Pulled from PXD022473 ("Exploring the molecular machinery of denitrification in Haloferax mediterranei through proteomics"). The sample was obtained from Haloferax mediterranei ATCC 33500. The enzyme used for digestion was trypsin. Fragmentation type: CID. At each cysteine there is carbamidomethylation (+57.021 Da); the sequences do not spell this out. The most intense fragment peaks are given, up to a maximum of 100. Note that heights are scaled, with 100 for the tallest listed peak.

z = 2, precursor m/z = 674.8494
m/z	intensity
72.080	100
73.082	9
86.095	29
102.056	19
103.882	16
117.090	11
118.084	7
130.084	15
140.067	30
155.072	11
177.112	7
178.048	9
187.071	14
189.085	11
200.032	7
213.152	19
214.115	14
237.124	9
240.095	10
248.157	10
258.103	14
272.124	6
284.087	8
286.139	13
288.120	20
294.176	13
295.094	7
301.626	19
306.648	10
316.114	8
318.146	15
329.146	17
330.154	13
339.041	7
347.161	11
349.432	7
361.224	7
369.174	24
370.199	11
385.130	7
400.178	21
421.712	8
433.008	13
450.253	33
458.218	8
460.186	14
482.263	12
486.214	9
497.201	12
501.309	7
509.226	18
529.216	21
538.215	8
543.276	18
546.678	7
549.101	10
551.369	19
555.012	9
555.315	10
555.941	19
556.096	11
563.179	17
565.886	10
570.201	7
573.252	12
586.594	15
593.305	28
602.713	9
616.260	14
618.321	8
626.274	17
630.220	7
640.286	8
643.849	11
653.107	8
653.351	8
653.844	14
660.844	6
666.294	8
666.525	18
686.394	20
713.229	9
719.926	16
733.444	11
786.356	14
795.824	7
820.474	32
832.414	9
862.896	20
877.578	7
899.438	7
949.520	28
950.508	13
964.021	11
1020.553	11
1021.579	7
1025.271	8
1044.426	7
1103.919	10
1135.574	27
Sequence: [Carbamyl]-AVDAESGLLTTTK
Reliability: 85%
Modifications: carbamylation on the N-terminus; Theoretical neutral mass: 1347.6882 Da; Precursor error: -2.9 ppm; Explained intensity: 33%; Backbone bonds with an ion: 8 of 12; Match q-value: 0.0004; Protein match: PGF-CTERM sorting domain-containing protein (HFX_2555, I3R7M6); Position in protein: 84-96; Residues the ladder does not order: A1-V2, G7-L8, T12-K13
Peak annotations: 72.080 (imm V) | 73.082 (imm V iso1) | 86.095 (imm L/I) | 102.056 (imm E) | 130.084 (y1-NH3) | 214.115 (b2) | 248.157 (y2) | 286.139 (int VDA) | 316.114 (int DAE) | 329.146 (b3) | 400.178 (b4) | 450.253 (y4) | 529.216 (b5) | 616.260 (b6) | 733.444 (y7) | 786.356 (b8) | 820.474 (y8) | 899.438 (b9) | 949.520 (y9) | 1020.553 (y10) | 1135.574 (y11)